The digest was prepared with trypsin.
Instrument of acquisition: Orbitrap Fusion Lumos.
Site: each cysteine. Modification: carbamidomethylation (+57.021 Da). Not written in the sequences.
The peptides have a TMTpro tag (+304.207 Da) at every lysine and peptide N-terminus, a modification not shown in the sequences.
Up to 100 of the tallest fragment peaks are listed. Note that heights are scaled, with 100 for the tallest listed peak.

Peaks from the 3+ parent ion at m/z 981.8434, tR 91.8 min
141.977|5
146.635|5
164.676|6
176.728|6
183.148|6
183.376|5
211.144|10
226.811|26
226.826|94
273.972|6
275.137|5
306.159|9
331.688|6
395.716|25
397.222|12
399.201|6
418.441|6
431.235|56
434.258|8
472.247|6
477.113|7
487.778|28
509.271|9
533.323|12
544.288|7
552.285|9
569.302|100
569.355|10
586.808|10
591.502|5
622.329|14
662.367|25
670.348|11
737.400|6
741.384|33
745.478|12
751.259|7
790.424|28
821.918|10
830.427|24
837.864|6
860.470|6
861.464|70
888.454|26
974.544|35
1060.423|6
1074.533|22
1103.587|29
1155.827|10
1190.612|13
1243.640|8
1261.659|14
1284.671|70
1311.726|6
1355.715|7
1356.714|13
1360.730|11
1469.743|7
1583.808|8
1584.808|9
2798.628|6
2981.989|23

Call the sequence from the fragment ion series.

The precursor, m/z 981.8434 with charge state 3+, has neutral mass 2942.508 Da.

We read the y series from the C-terminus, starting from water plus a proton (19.018):
y? 472.247: +453.229 = a gap (residues unknown)
y? 569.302: +97.055 = P
y? 670.348: +101.046 = T
y? 741.384: +71.036 = A
y? 888.454: +147.070 = F
y? 1074.533: +186.079 = W
y? 1284.671: +210.138 = a mass that would fit L/I + P
y? 1355.715: +71.044 = A
y? 1469.743: +114.028 = N
Subtract the last y ion from the whole peptide (MH+): 1473.77 = a gap (residues unknown)

Stepping through the b ions from the N-terminus, beginning from a proton (1.007):
b1 434.258: +433.251 = E with the terminal +304.21
b2 533.323: +99.065 = V
b3 662.367: +129.044 = E
b4 790.424: +128.057 = Q
b5 861.464: +71.040 = A
b6 974.544: +113.080 = L/I
b7 1103.587: +129.043 = E
b8 1190.612: +87.025 = S
b9 1261.659: +71.047 = A
b10 1360.730: +99.071 = V

Between the cleavages of b 1360.730 and y 1469.743, by the precursor mass: 114.05 = N

Putting the steps together: EVEQALESAVNNA[210.138]WFATP[453.229]. This is not a full sequence. L stands for leucine or isoleucine, which have the same mass.

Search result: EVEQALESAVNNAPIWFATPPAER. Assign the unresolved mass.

PI accounts for the 210.138 gap (calc. 210.137).
PAER accounts for the 453.229 gap (calc. 453.234).
The whole peptide comes to 2942.510 Da, against 2942.508 measured.

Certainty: near certain
Annotation: y4 at 472.247, y5 at 569.302, y6 at 670.348, y7 at 741.384, y8 at 888.454, y9 at 1074.533, y11 at 1284.671, y12 at 1355.715, y13 at 1469.743, y14 at 1583.808, b1 at 434.258, b2 at 533.323, b3 at 662.367, b4 at 790.424, b5 at 861.464, b6 at 974.544, b7 at 1103.587, b8 at 1190.612, b9 at 1261.659, b10 at 1360.730, y5-NH3 at 552.285, b9-H2O at 1243.640, int(PI-CO) at 183.148, int(PI) at 211.144, int(PIW) at 397.222, int(PIWF) at 544.288, y14 isotope at 1584.808